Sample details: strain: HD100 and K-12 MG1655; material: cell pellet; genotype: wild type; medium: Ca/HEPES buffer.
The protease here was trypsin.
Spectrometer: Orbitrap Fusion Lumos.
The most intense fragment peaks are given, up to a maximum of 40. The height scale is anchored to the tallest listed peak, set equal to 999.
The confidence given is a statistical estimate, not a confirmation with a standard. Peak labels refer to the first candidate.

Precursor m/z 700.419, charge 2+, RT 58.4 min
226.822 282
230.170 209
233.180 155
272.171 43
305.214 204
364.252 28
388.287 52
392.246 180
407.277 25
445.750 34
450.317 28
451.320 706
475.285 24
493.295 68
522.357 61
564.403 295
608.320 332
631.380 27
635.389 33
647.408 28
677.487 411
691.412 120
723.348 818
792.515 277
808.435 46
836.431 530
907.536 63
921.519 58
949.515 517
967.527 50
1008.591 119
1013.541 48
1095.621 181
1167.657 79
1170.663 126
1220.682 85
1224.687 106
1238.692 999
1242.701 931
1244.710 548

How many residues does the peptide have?
7 amino acid residues.

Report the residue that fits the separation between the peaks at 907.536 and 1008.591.
A residue mass of 101.048, that of threonine (T), matches the observed gap of 101.055.

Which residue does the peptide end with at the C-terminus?
K, that is, lysine.

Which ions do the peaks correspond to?
723.348 [b4+]; 451.320 [y1+]; 836.431 [b5+]; 949.515 [b6+]; 677.487 [y3+]; 608.320 [b3+]; 564.403 [y2+]; 792.515 [y4+]; 305.214 [cleaved tag]; 392.246 [b1+]; 691.412 [precursor-H2O++]; 1008.591 [y6+]; 493.295 [b2+]; 907.536 [y5+]; 921.519 [a6+]; 808.435 [a5+]; 364.252 [a1+]; 475.285 [b2-H2O+]

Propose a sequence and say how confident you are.
(+304.21)-STDDLLK(+304.21)
Posterior probability: 99%

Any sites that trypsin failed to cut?
No missed cleavages.

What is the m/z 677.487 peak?
The peak at m/z 677.487 comes from y3+, that is, the last 3 residues (LLK), charge 1+.